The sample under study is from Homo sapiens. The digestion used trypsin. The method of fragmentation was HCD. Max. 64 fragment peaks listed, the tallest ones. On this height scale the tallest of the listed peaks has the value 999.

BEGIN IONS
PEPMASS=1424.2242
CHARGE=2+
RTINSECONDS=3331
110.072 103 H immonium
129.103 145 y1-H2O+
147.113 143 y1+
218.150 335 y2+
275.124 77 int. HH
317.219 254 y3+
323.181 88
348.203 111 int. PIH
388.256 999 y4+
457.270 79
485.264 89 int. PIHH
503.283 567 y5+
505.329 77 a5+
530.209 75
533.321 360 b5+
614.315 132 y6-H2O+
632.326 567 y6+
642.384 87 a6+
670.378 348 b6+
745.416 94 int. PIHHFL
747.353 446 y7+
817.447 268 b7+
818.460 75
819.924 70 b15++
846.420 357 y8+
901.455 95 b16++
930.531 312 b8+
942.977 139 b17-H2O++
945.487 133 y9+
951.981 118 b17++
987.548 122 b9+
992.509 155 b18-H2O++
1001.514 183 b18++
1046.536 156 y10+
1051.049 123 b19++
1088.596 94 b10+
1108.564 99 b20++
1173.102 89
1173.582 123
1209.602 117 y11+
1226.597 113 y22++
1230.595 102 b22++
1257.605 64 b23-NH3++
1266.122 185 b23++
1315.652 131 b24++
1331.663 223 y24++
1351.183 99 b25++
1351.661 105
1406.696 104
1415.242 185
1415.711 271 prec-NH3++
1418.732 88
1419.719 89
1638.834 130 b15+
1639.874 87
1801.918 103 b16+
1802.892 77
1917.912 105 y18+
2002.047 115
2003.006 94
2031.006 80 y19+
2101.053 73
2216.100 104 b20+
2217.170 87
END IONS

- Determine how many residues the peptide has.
  Peptide length = 26 residues.

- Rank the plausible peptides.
  GKPIHHFLGTSTFSQYTVVDEN(deam)AVAK (99%)

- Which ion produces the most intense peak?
  The peak at m/z 388.256 is y4+: the last 4 residues (AVAK), charge 1+.

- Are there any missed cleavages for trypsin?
  Count: 0.